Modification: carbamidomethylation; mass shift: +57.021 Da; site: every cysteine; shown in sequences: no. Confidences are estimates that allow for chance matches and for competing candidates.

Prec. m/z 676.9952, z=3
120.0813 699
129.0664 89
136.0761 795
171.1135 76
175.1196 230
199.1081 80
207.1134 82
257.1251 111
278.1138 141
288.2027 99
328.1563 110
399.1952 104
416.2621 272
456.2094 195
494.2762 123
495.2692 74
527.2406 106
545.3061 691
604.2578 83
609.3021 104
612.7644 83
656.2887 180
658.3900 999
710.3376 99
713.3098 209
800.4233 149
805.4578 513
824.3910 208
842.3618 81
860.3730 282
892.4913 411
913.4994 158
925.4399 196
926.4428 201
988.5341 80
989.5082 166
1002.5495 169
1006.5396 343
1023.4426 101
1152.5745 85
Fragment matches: 175.1196 y(1) +R, 288.2027 y(2) +L, 416.2621 y(3) +Q, 545.3061 y(4) +E, 658.3900 y(5) +L, 805.4578 y(6) +F, 892.4913 y(7) +S, 1006.5396 y(8) +N, 199.1081 b(2) +PT, 456.2094 b(4) +EQ, 527.2406 b(5) +A, 656.2887 b(6) +E, 713.3098 b(7) +G, 860.3730 b(8) +F, 1023.4426 b(9) +Y, 989.5082 y(8)-NH3, 1152.5745 y(9)-NH3, 842.3618 b(8)-H2O, 171.1135 a(2), 278.1138 internal YN, 120.0813 immonium F, 136.0761 immonium Y
Peptide: PTEQAEGFYNSFLEQLR
Estimated probability: 99%
Modifications: none; Elemental formula: C91H133N23O30; Theoretical neutral mass: 2027.9589 Da; Mass error: +2.4 ppm; Backbone bonds with an ion: 14 of 16; From protein: D-aminoacyl-tRNA deacylase 1 (DTD1, Q8TEA8); Location: 98-114; Protein's organism: Homo sapiens; Precursor neutral mass: 2027.964 Da
Probably co-isolated: GAQAAIVVYDITNTDTFAR/3 at m/z 676.01, with 129.0664 b(2), 257.1251 b(3), 494.2762 y(4), 609.3021 y(5), 824.3910 y(7), 925.4399 y(8)

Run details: Sample source (organism): Homo sapiens. Frag. method: HCD.